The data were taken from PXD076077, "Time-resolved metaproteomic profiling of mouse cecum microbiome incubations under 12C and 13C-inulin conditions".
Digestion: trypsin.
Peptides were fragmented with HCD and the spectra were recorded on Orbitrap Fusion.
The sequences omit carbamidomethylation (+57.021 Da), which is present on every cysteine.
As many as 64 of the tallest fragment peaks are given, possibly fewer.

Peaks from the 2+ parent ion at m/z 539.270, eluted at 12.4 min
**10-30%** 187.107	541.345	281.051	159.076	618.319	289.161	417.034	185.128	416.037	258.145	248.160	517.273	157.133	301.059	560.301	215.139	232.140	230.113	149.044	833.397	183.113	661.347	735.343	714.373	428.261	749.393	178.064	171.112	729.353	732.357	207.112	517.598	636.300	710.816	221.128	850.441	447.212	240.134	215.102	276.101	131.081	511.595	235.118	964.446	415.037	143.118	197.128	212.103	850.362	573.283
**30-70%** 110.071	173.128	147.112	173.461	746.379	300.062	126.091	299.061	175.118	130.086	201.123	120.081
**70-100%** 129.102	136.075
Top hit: IAM[Oxidation]QTLDGGR
Conf.: confident
Matched intensity: 16%; Backbone bonds with an ion: 8 of 9; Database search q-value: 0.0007; Order taken from the database: L6-D7
Interpreted peaks: 157.133 = a2; 175.118 = y1; 185.128 = b2; 232.140 = y2; 289.161 = y3; 447.212 = y8++; 517.273 = y5; 618.319 = y6; 729.353 = y7-NH3; 746.379 = y7; 964.446 = y9